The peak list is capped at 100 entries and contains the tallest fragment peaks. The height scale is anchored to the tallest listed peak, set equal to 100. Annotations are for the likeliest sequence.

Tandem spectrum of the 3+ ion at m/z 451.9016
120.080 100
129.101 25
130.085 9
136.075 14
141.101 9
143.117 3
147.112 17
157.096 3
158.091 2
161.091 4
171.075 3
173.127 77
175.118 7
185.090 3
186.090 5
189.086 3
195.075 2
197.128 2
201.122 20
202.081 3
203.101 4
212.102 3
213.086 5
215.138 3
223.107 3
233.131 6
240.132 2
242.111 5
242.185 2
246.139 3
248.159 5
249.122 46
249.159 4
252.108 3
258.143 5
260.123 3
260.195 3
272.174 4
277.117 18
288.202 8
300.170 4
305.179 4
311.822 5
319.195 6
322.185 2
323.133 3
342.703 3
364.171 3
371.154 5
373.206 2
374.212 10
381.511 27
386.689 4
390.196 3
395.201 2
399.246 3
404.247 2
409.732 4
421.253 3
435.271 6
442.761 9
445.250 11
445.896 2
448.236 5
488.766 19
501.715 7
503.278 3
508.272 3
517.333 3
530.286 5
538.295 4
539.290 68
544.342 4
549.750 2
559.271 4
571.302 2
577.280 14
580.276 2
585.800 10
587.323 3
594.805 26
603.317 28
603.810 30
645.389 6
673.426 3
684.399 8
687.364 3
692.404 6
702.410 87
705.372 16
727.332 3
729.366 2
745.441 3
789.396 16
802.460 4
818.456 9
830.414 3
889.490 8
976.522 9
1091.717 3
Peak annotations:
| m/z | ion |
|---|---|
| 147.112 | y1 |
| 248.159 | y2 |
| 319.195 | y3 |
| 448.236 | y4 |
| 577.280 | y5 |
| 705.372 | y6 |
| 818.456 | y7 |
| 409.732 | y7++ |
| 889.490 | y8 |
| 445.250 | y8++ |
| 976.522 | y9 |
| 488.766 | y9++ |
| 539.290 | y10++ |
| 603.810 | y11++ |
| 277.117 | b2 |
| 129.101 | y1-H2O |
| 130.085 | y1-NH3 |
| 559.271 | y5-H2O |
| 687.364 | y6-H2O |
| 530.286 | y10-H2O++ |
| 594.805 | y11-H2O++ |
| 249.122 | a2 |
| 445.896 | parent-H2O+++ |
| 161.091 | int. TS-CO |
| 171.075 | int. TS-H2O |
| 189.086 | int. TS |
| 240.132 | int. KE-H2O |
| 242.111 | int. TSA-H2O |
| 242.185 | int. LK |
| 258.143 | int. KE |
| 260.123 | int. TSA |
| 373.206 | int. TSAL |
| 120.080 | imm. F |
Match: FETSALKEEATK (almost certain, 99%)
Share of listed intensity explained: 49% | Bond coverage: 11 of 11 | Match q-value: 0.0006 | Source protein: Microtubule-associated protein 2 (MAP2, P11137) | Species: Homo sapiens | Residues the ladder does not order: none

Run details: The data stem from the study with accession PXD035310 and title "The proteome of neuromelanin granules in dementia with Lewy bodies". Organism(s): Homo sapiens. The proteins had been digested by trypsin. The measurements used Orbitrap Fusion Lumos as the mass spectrometer and HCD for fragmentation.